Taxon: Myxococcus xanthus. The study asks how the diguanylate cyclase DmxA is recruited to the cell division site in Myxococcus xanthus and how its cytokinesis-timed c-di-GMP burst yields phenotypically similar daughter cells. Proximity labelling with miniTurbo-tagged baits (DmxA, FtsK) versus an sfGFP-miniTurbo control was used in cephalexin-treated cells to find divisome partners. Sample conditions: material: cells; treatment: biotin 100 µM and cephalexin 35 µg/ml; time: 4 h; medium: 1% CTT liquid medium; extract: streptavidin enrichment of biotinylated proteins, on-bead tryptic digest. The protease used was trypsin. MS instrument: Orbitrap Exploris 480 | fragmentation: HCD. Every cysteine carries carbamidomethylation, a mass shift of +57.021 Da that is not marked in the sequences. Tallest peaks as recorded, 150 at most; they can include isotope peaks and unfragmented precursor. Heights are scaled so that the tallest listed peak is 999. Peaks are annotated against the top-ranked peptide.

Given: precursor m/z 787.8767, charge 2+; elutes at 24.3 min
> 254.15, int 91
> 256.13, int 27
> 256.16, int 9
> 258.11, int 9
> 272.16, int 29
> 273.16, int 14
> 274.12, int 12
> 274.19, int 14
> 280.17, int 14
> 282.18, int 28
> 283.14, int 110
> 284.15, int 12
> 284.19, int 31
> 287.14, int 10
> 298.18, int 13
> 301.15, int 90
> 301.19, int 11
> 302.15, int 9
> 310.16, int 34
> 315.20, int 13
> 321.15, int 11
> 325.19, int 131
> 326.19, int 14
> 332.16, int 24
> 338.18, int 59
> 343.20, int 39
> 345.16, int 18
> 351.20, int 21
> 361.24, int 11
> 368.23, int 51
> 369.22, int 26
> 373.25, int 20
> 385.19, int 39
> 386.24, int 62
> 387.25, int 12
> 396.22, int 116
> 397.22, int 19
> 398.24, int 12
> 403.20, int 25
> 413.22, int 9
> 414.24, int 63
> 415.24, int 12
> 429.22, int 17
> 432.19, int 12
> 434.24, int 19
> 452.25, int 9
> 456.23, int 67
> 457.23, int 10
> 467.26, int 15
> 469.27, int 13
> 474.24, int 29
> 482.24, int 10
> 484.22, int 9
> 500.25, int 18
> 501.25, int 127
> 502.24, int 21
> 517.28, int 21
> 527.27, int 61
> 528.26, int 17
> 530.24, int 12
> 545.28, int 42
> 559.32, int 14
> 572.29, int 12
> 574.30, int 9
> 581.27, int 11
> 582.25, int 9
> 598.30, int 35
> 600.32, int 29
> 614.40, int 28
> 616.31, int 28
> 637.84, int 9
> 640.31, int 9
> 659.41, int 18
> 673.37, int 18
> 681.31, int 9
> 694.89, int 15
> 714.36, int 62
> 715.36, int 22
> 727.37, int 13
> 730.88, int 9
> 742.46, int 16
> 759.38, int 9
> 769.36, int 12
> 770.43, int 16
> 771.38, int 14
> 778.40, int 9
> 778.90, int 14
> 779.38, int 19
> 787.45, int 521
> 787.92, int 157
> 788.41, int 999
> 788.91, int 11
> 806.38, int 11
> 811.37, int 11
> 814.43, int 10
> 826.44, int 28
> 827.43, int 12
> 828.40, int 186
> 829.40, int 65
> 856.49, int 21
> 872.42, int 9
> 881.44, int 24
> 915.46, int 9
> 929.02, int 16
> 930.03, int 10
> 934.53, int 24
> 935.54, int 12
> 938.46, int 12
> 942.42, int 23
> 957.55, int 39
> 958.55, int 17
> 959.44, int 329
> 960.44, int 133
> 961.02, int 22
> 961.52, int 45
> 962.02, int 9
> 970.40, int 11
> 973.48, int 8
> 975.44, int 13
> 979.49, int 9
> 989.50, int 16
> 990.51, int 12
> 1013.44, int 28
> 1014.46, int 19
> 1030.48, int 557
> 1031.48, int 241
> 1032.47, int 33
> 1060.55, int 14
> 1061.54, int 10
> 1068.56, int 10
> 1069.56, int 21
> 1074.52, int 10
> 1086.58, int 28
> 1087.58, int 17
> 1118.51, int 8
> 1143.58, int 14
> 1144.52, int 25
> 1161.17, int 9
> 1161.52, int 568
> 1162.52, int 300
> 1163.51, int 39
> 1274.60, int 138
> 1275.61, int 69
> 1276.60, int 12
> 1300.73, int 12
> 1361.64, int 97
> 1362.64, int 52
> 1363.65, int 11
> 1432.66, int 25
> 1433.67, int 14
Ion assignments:
ion	m/z
ASL-H2O internal	254.15
ASL internal	272.16
a4	273.16
b4-H2O	283.14
b4-H2O M+1	284.15
b4	301.15
b4 M+1	302.15
y2-NH3	321.15
SLM internal	332.16
y2	338.18
AASL internal	343.20
a5	386.24
a5 M+1	387.25
b5-H2O	396.22
ASLM internal	403.20
b5	414.24
b5 M+1	415.24
y3-NH3	484.22
y3	501.25
b6-H2O	527.27
b6	545.28
y9^2	581.27
b7-H2O	598.30
y4	600.32
b7	616.31
y11^2	681.31
y5	714.36
y5 M+1	715.36
y6-NH3	811.37
y6	828.40
y6 M+1	829.40
y7-NH3	942.42
y7	959.44
y7 M+1	960.44
b10	975.44
y8-NH3	1013.44
y8	1030.48
y8 M+1	1031.48
b11	1074.52
y9	1161.52
y9 M+1	1162.52
y10	1274.60
y10 M+1	1275.61
y11	1361.64
y11 M+1	1362.64
y11 M+2	1363.65
y12	1432.66
y12 M+1	1433.67
Call: AAASLMAMNNVYYR (prob. 99%)
Precursor mass error: +0.5 ppm
Matched intensity: 54%
Bond coverage: 11 of 13
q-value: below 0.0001
Taxon: Myxococcus xanthus